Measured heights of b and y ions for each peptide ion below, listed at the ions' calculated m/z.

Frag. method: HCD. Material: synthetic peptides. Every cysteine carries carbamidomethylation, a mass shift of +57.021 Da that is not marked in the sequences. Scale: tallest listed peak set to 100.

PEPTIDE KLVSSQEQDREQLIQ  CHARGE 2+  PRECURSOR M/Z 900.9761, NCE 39
147.08 100 y1
242.19 59 b2
260.16 32 y2
341.25 68 b3
428.29 18 b4
515.32 9 b5
643.38 5 b6
650.83 14 b11^2
714.86 36 b12^2
771.40 9 b13^2
772.42 9 b7
786.45 91 y6
901.47 27 y7
1015.51 5 b9
1029.53 36 y8
1158.57 32 y9
1286.63 32 y10
1300.65 18 b11
1373.67 32 y11
1460.70 45 y12
1559.77 9 y13

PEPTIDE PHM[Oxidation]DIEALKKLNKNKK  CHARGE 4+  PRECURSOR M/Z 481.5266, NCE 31
147.11 100 y1
235.12 69 b2
275.21 19 y2
305.64 5 b5^2
370.16 5 b6^2
371.92 7 y9^3
372.74 5 y6^2
382.15 5 b3
389.25 21 y3
395.60 38 y10^3
436.79 28 y7^2
438.61 29 y11^3
497.18 26 b4
500.83 53 y8^2
517.35 10 y4
557.38 38 y9^2
590.31 12 b10^2
592.90 41 y10^2
593.00 10 b15^3
610.27 9 b5
631.39 12 y5
657.42 12 y11^2
744.47 24 y6
810.35 12 b7
872.57 12 y7

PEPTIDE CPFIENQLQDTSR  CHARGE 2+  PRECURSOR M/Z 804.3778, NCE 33
175.12 23 y1
258.09 16 b2
262.15 6 y2
363.20 28 y3
405.16 100 b3
478.23 16 y4
481.24 20 y8^2
518.24 14 b4
606.28 17 y5
647.29 4 b5
719.37 25 y6
724.36 11 y12^2
761.33 3 b6
847.43 16 y7
961.47 42 y8
1090.51 89 y9
1203.60 38 y10
1350.66 25 y11
1447.72 4 y12

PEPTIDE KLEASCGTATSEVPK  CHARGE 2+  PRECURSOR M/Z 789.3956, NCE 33
147.11 16 y1
242.19 4 b2
244.17 100 y2
343.23 9 y3
371.23 7 b3
442.27 4 b4
472.28 2 y4
510.24 2 b10^2
529.30 3 b5
559.31 3 y5
660.36 2 y6
689.33 4 b6
725.35 2 y14^2
731.39 3 y7
746.35 3 b7
847.40 4 b8
889.46 5 y9
918.43 8 b9
1019.48 4 b10
1049.49 8 y10
1106.51 3 b11
1136.53 11 y11
1207.56 12 y12
1235.56 23 b12
1334.63 25 b13
1336.60 10 y13
1449.69 5 y14

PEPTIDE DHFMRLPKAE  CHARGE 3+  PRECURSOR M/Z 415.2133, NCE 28
148.06 90 y1
219.10 33 y2
253.09 94 b2
344.16 13 b5^2
347.19 5 y3
400.16 13 b3
400.70 14 b6^2
422.74 44 y7^2
444.25 16 y4
449.22 11 b7^2
496.27 100 y8^2
513.27 28 b8^2
548.79 24 b9^2
557.33 2 y5
564.80 6 y9^2
687.30 3 b5
800.39 6 b6
844.47 7 y7

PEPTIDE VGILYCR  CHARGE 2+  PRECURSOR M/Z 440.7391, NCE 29
157.10 10 b2
175.12 12 y1
270.18 15 b3
306.15 3 y4^2
335.15 10 y2
362.69 1 y5^2
498.21 70 y3
611.30 100 y4
724.38 25 y5
781.40 95 y6

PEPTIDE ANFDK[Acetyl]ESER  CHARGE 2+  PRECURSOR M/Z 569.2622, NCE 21
175.12 9 y1
186.09 71 b2
304.16 6 y2
333.16 17 b3
345.67 2 y5^2
391.19 30 y3
403.19 2 y6^2
448.18 11 b4
476.72 100 y7^2
520.24 38 y4
533.74 35 y8^2
618.29 12 b5
690.34 38 y5
747.33 7 b6
805.37 69 y6
834.36 2 b7
952.44 84 y7
963.41 3 b8

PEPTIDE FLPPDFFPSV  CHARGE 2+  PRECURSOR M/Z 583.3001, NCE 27
118.09 23 y1
205.12 11 y2
261.16 31 b2
302.17 96 y3
449.24 16 y4
717.36 18 b6
808.39 6 y7
864.43 59 b7
905.44 100 y8
1048.51 6 b9

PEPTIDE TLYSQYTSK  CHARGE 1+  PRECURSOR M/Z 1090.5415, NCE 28
147.11 2 y1
215.14 21 b2
234.14 10 y2
335.19 37 y3
378.20 22 b3
465.23 13 b4
498.26 100 y4
593.29 36 b5
626.31 36 y5
713.35 90 y6
756.36 45 b6
857.40 19 b7
876.41 77 y7
944.44 11 b8
989.49 9 y8

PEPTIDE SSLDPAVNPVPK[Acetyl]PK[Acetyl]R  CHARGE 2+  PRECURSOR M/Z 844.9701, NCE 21
175.07 1 b2
175.12 4 y1
403.18 12 b4
442.28 31 y3
453.28 1 y7^2
500.24 1 b5
510.30 1 y8^2
571.27 11 b6
643.88 100 y11^2
670.34 77 b7
701.40 16 y12^2
709.44 85 y5
757.94 5 y13^2
784.38 44 b8
808.50 6 y6
881.44 2 b9
905.56 85 y7
980.50 39 b10
1019.60 98 y8
1118.67 12 y9
1247.66 18 b12
1286.76 17 y11
1401.78 4 y12
1514.82 1 b14

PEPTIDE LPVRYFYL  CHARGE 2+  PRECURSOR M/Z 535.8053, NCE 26
132.10 84 y1
211.14 9 b2
295.17 59 y2
388.73 16 b6^2
466.31 10 b4
470.26 13 b7^2
479.26 100 y7^2
605.30 7 y4
629.38 12 b5
761.40 12 y5
776.45 92 b6
860.47 27 y6
939.51 98 b7
957.52 53 y7

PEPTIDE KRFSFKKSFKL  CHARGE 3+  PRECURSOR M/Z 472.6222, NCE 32
132.10 84 y1
260.20 34 y2
285.20 9 b2
311.70 6 y5^2
333.69 6 b5^2
375.75 3 y6^2
397.74 44 b6^2
407.27 12 y3
432.27 3 b3
461.78 41 b7^2
494.30 37 y4
505.30 22 b8^2
519.30 12 b4
578.83 75 b9^2
622.39 56 y5
642.88 100 b10^2
644.38 9 y10^2
666.37 53 b5
750.49 9 y6
794.47 69 b6
922.56 28 b7
1009.59 6 b8

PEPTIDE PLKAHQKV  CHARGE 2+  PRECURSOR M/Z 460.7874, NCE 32
211.14 36 b2
246.18 26 y2
338.20 14 b6^2
339.24 11 b3
355.72 22 y6^2
374.24 15 y3
402.25 49 b7^2
410.28 11 b4
412.26 22 y7^2
511.30 23 y4
547.34 15 b5
582.34 37 y5
675.39 21 b6
710.43 100 y6
823.51 51 y7